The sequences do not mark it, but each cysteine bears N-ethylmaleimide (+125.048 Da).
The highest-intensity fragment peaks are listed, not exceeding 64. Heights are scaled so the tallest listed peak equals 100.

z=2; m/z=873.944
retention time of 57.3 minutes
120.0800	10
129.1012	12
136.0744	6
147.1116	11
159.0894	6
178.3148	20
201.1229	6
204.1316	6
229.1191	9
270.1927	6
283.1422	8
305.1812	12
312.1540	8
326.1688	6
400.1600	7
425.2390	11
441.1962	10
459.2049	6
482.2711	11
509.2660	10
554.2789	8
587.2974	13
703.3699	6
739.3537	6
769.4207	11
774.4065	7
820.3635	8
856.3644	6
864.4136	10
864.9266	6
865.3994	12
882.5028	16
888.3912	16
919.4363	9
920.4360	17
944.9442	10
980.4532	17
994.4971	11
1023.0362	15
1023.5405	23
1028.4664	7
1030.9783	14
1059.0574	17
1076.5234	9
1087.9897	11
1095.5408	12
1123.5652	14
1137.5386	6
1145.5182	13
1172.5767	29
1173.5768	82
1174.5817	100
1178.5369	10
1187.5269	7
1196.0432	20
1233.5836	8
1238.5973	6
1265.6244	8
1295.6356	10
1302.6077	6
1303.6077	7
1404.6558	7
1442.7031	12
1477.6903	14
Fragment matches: 120.0800 Imm-F | 129.1012 y1-H2O+ | 147.1116 y1+ | 204.1316 y2+ | 270.1927 b2+ | 305.1812 y3+ | 482.2711 b4+ | 509.2660 y5+ | 739.3537 y13++ | 769.4207 b7+ | 864.9266 precursor-H2O++ | 865.3994 y7+ | 882.5028 b8+ | 1238.5973 b10+ | 1265.6244 y11+ | 1295.6356 b11+ | 1442.7031 b12+ | 1477.6903 y13+
Interpretation: LRPDSTVICQGFTGK - secure
Formula: C76H123N21O24S; Cleavages seen: 9 of 14; Order taken from the database: L1-R2, P3-D4, S5-V7, C9-Q10

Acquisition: Species listed for the study: Yarrowia lipolytica and Rhodotorula toruloides. Conditions of this sample: strain: IFO0880; material: cells; method: label-free data-dependent acquisition, Orbitrap Fusion Lumos. For digestion, trypsin was used. The fragments were produced by HCD.